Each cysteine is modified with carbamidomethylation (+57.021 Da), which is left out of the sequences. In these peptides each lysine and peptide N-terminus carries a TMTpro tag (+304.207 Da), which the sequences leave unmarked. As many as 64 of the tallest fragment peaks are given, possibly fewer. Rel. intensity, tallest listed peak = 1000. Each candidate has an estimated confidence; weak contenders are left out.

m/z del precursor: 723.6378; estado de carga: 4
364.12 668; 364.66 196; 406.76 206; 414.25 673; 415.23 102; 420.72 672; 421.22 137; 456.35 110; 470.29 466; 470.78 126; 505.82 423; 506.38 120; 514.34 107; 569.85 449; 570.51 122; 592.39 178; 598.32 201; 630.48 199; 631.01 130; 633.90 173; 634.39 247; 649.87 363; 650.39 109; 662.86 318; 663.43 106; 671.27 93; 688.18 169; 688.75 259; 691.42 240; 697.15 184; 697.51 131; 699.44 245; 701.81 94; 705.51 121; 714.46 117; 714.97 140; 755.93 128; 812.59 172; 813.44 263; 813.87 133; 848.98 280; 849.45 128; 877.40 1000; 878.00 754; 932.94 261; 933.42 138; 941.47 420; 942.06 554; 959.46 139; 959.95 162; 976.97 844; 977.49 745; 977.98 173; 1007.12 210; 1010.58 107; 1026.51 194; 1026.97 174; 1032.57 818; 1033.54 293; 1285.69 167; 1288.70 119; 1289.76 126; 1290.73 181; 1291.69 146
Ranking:
1. HGIDLVAQGADLVDVGGESTRPGAPR [99%]
Modifications: only the fixed ones
Molecular formula: C117[13C]7H204N36[15N]2O41
Monoisotopic mass: 2890.5222 Da
Error: -0.0 ppm
Share of listed intensity explained: 47%
Bond coverage: 11 of 25
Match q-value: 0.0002
Protein's organism: Streptomyces formicae
Ions assigned:
y10^2	514.34
y12^2 +VG	592.39
y13^2 +D	649.87
y15^2 +LV	755.93
y16^2 +D	813.44
y17^2 +A	848.98
y18^2 +G	877.40
y19^2 +Q	941.47
y20^2 +A	976.97
y21^2 +V	1026.97
b4^2	364.12
b5^2 +L	420.72
b6^2 +V	470.29
b7 +A	1010.58
b7^2	505.82
b8^2 +Q	569.85
b9^2 +G	598.32
b10^2 +A	633.90
b11^2 +D	691.42
a1	414.25
y14^2 or a4	699.44

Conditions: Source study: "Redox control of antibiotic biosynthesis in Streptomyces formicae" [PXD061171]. Derived from Streptomyces formicae. Recorded for this sample: material: whole-cell biomass; medium: SFM agar; time: 5 days growth. The peptides result from digestion with trypsin. Fragment spectra were generated by CID and measured on Orbitrap Eclipse. Fragment masses are of low resolution, good to about 0.5 m/z.